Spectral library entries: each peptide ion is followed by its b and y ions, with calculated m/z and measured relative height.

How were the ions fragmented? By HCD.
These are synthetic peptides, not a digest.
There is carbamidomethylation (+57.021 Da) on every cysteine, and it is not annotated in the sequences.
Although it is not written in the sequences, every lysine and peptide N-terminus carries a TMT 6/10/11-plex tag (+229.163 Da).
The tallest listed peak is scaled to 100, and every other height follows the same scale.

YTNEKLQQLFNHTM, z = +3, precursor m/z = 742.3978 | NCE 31
[
919.514 100.0 b11 2+
788.959 75.0 b9 2+
732.417 68.0 b8 2+
862.493 47.0 b10 2+
668.387 42.0 b7 2+
604.358 25.0 b6 2+
388.165 21.0 y3
251.106 17.0 y2
547.816 17.0 b5 2+
150.058 11.0 y1
502.208 10.0 y4
988.044 8.0 b12 2+
393.234 7.0 b1
649.276 4.0 y5
744.913 3.0 y10 2+
762.360 3.0 y6
]

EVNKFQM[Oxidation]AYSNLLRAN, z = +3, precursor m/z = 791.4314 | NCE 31
[
602.858 100.0 b6 2+
538.829 73.3 b5 2+
950.505 53.3 y8
711.894 50.0 b8 2+
676.376 46.7 b7 2+
787.442 43.3 y7
359.213 36.7 b1
793.426 36.7 b9 2+
1007.541 36.7 y15 2+
1021.543 33.3 y9
465.295 30.0 b4 2+
893.964 26.7 b11 2+
458.281 23.3 b2
572.324 16.7 b3
700.410 16.7 y6
958.007 16.7 y14 2+
360.199 13.3 y3
473.283 13.3 y4
1007.048 13.3 b13 2+
133.061 10.0 y1
204.098 10.0 y2
900.985 10.0 y13 2+
]

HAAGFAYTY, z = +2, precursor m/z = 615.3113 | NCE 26
[
784.430 100.0 b6
392.719 65.0 b6 2+
947.494 53.0 b7
283.129 37.0 y2
713.393 37.0 b5
357.200 34.0 b5 2+
524.774 17.0 b8 2+
474.250 13.0 b7 2+
566.325 12.0 b4
182.081 11.0 y1
509.303 8.0 b3
438.266 6.0 b2
283.666 5.0 b4 2+
367.229 5.0 b1
446.192 4.0 y3
1048.541 4.0 b8
]

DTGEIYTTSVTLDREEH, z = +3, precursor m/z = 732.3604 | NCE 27
[
745.393 100.0 b5
899.422 86.0 y7
1020.502 69.0 b16 2+
632.309 54.0 b4
908.456 46.0 b6
156.077 44.0 y1
1085.522 35.0 y9
998.490 28.0 y8
798.374 26.0 y6
955.981 23.0 b15 2+
685.290 22.0 y5
1186.570 21.0 y10
450.215 17.0 y7 2+
593.789 16.0 y10 2+
644.312 15.0 y11 2+
1009.504 15.0 b7
285.635 14.0 y4 2+
543.265 14.0 y9 2+
1287.618 13.0 y11
499.749 11.0 y8 2+
570.263 10.0 y4
285.119 8.0 y2
725.844 7.0 y12 2+
891.460 6.0 b14 2+
1110.552 6.0 b8
345.197 5.0 b1
1197.584 5.0 b9
503.266 3.0 b3
399.691 2.0 y6 2+
414.162 2.0 y3
1296.652 2.0 b10
343.149 1.0 y5 2+
]

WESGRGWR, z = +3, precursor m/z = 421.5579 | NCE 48
[
175.119 100.0 y1
418.220 40.0 y3
416.250 36.0 b1
545.292 18.0 b2
359.691 14.0 y6 2+
361.198 13.0 y2
316.175 4.0 y5 2+
424.212 4.0 y7 2+
632.324 4.0 b3
423.227 3.0 b5 2+
287.664 2.0 y4 2+
689.346 2.0 b4
718.374 1.0 y6
]

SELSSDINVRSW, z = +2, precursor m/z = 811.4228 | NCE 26
[
848.420 100.0 b6
774.426 98.0 y6
665.862 51.0 b10 2+
446.245 22.0 b2
709.378 21.0 b11 2+
1063.517 19.0 y9
559.329 15.0 b3
1075.547 15.0 b8
1176.601 13.0 y10
961.504 11.0 b7
646.361 10.0 b4
317.202 9.0 b1
292.129 8.0 y2
1174.615 8.0 b9
1305.643 7.0 y11
661.342 6.0 y5
976.485 6.0 y8
448.230 5.0 y3
547.299 5.0 y4
733.393 4.0 b5
889.453 3.0 y7
]

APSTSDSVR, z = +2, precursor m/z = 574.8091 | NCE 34
[
361.219 100.0 y3
301.207 97.0 b1
848.411 80.0 y8
788.399 60.0 b6
175.119 45.0 y1
875.431 21.0 b7
974.499 12.0 b8
586.340 9.0 b4
424.709 5.0 y8 2+
485.292 5.0 b3
673.372 5.0 b5
751.358 5.0 y7
274.187 4.0 y2
563.278 2.0 y5
664.326 2.0 y6
476.246 1.0 y4
]

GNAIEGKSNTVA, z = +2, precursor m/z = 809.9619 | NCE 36
[
715.904 100.0 b10 2+
665.380 71.0 b9 2+
714.398 59.0 b5
472.272 57.0 b3
765.438 51.0 b11 2+
585.356 49.0 b4
905.525 45.0 y7
401.235 43.0 b2
287.192 29.0 b1
564.843 27.0 b7 2+
1034.568 26.0 y8
608.359 14.0 b8 2+
1147.652 12.0 y9
1218.689 11.0 y10
771.420 7.0 b6
]

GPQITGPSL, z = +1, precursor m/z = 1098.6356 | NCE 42
[
512.303 100.0 b3
287.192 53.0 b1
625.387 19.0 b4
384.244 14.0 b2
316.187 6.0 y3
726.435 6.0 b5
219.134 2.0 y2
373.208 2.0 y4
783.456 2.0 b6
]